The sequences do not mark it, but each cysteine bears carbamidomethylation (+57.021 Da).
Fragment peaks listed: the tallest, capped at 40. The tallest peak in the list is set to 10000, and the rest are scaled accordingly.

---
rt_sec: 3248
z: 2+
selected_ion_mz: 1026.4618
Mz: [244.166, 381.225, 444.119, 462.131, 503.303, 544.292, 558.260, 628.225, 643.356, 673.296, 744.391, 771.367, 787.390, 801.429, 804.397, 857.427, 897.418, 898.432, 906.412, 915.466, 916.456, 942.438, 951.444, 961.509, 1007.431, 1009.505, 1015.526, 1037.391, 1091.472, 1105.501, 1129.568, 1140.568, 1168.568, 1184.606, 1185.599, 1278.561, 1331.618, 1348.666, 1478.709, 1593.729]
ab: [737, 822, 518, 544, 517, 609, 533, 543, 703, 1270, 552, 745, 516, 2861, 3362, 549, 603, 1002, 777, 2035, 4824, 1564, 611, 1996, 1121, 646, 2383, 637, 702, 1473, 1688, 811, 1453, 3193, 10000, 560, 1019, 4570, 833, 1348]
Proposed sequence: IEGCDEYGNVNGTVYHPK
Probability: 99%
Mods: only the fixed ones
Molecular formula: C88H130N24O31S
Mass error: +1.7 ppm
Protein match: Nuclease and tudor domain-containing protein (BN1205_035920, B9PNS2)
Protein positions: 258-275
Measured neutral mass: 2050.909 Da
Residues the ladder does not order: I1-E6, G8-V10, P17-K18
Matched peaks: y2 (244.166) | y3 (381.225) | EGCD internal (462.131) | y4 (544.292) | y5 (643.356) | y6 (744.391) | y7 (801.429) | y8-17 (898.432) | y8 (915.466) | y11-17 (1168.568) | y11 (1185.599) | y12-17 (1331.618) | y12 (1348.666)

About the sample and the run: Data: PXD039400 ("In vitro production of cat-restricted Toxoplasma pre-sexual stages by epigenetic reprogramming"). Species in the dataset: Homo sapiens and Toxoplasma gondii RH. Recorded for this sample: strain: RH AP2XII-1 mAID / AP2XI-2 mAID; material: infected human foreskin fibroblast cells; genotype: AP2XII-1 and AP2XI-2 conditional double knockdown (auxin-inducible degron); treatment: indole-3-acetic acid (AP2 depletion); time: 48 h; medium: DMEM with 10% fetal bovine serum. Enzymatic digestion was performed using trypsin. Instrument of acquisition: Q Exactive HF.